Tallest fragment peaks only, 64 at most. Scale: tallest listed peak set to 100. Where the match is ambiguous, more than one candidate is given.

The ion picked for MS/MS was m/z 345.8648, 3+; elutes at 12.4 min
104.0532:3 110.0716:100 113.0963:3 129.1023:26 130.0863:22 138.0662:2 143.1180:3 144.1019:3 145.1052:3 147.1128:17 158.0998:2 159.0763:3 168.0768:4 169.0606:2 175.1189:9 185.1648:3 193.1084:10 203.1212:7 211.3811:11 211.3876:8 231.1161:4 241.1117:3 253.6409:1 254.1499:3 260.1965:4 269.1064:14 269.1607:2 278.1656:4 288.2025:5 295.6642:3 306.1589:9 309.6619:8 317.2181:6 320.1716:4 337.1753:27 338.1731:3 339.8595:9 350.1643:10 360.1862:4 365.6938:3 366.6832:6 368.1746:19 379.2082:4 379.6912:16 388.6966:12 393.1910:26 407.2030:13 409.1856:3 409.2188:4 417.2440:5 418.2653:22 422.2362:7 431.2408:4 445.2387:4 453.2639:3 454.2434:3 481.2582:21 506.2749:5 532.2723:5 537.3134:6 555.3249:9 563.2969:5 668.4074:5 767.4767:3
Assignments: 147.1128 (y1); 260.1965 (y2); 317.2181 (y3); 418.2653 (y4); 555.3249 (y5); 278.1656 (y5 2+); 668.4074 (y6); 767.4767 (y7); 269.1064 (b2); 368.1746 (b3); 481.2582 (b4); 309.6619 (b5 2+); 360.1862 (b6 2+); 388.6966 (b7 2+); 445.2387 (b8 2+); 129.1023 (y1-H2O); 130.0863 (y1-NH3); 537.3134 (y5-H2O); 269.1607 (y5-H2O 2+); 350.1643 (b3-H2O); 379.6912 (b7-H2O 2+); 241.1117 (a2); 453.2639 (a4); 339.8595 (p-H2O 3+); 159.0763 (internal-TG); 203.1212 (internal-MV-CO); 231.1161 (internal-MV); 409.2188 (internal-IHTG); 104.0532 (Imm-M); 110.0716 (Imm-H)
ID: HMVIHTGLK
Match confidence: 99%
Lower-ranked matches: none close
Theoretical neutral mass: 1034.5695 Da
Precursor error: +2.9 ppm
Intensity explained: 64%
Bond coverage: 7 of 8
Protein: Zinc finger protein 827 (ZNF827, Q17R98)
Taxon: Homo sapiens

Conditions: Species of origin: Homo sapiens. Recorded for this sample: strain: U2OS; material: cells; extract: SUMO-modified peptides enriched; method: Q Exactive HF, fractionated; fraction: fraction 5. Proteins were cut into peptides with trypsin. Precursor fragmentation: HCD.